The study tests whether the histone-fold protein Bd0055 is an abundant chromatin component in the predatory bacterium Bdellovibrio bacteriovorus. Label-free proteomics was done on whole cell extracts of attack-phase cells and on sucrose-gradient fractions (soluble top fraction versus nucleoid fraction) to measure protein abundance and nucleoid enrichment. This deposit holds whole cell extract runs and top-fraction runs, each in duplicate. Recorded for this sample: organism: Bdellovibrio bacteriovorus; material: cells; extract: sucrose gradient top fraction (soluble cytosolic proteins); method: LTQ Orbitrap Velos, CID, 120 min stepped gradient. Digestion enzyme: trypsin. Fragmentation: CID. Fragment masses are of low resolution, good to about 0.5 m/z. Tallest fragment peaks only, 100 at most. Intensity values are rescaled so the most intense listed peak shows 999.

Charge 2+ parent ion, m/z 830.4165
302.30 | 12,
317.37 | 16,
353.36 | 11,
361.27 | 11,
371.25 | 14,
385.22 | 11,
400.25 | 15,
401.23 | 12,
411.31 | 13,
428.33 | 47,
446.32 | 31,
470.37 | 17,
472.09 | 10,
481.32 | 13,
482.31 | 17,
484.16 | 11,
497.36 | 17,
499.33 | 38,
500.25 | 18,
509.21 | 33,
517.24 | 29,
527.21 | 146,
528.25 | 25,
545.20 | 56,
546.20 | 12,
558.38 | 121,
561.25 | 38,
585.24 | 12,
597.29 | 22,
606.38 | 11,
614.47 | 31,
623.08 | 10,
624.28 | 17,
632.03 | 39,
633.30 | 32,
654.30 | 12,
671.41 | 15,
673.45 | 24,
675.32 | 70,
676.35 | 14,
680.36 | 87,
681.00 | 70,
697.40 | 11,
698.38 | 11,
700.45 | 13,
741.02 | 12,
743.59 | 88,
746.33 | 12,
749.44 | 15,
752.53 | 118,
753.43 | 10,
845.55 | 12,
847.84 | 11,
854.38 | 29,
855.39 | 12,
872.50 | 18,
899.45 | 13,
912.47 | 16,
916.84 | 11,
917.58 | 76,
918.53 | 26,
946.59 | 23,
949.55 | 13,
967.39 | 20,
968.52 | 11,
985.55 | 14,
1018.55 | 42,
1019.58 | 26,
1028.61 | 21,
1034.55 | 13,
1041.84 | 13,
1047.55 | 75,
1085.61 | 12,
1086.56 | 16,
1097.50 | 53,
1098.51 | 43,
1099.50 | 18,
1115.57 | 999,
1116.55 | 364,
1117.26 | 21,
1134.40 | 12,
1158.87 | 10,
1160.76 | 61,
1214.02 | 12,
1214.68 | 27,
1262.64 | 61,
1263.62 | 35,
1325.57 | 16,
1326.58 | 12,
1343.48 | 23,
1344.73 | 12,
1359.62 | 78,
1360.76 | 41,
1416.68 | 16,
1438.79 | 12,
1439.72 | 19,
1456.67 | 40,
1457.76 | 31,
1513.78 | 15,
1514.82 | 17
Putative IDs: {"VGSGPFPTELNDEIGK": "99%"}
PTMs: none; Molecular formula: C73H114N18O26; Theoretical neutral mass: 1658.8152 Da; Mass error: +2.0 ppm; Bond coverage: 11 of 15; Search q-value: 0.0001; Protein: Adenylosuccinate synthetase (purA, Q6MN06); Location: 275-290; Protein's organism: Bdellovibrio bacteriovorus; Observed mass: 1658.818 Da
Assigned peaks: 1115.57 [y10]; 1116.55 [y10 isotope]; 527.21 [b6-H2O]; 558.38 [y10^2]; 752.53 [y14^2]; 743.59 [y14-H2O^2]; 680.36 [y12^2]; 1359.62 [y12]; 917.58 [y8]; 675.32 [y6]; 1262.64 [y11]; 545.20 [b6]; 1097.50 [y10-H2O]; 428.33 [y4-H2O]; 1018.55 [y9]; 1360.76 [y12 isotope]; 1456.67 [b14]; 632.03 [y11^2]; 561.25 [y5]; 1263.62 [y11 isotope]; 614.47 [a7]; 1457.76 [b14 isotope]; 446.32 [y4]; 517.24 [a6]; 854.38 [b9-H2O]; 1214.68 [b12]; 1019.58 [y9 isotope]; 918.53 [y8 isotope]; 1343.48 [b13]; 967.39 [b10-H2O]; 676.35 [y6 isotope]; 855.39 [b9-H2O isotope]; 546.20 [b6 isotope]; 968.52 [b10-H2O isotope]